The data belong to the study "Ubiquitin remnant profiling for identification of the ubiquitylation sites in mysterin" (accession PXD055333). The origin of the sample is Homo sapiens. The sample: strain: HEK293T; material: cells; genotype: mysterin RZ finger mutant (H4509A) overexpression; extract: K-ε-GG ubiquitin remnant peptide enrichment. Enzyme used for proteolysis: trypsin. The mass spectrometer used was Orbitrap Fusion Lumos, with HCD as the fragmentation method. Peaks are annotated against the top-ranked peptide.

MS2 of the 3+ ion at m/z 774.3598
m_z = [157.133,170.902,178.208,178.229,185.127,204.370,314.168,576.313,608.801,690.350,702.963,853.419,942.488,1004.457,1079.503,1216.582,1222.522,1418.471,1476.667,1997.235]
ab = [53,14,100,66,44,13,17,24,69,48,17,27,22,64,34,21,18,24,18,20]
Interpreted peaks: 576.313 is y5, 690.350 is y6, 853.419 is y7, 1004.457 is y16^2+, 185.127 is b2, 314.168 is b3, 157.133 is a2
Call: AIEPQK(+114.04)EEADENYNSVNTR [probable, 90%]
Calculated monoisotopic mass: 2320.0567 Da
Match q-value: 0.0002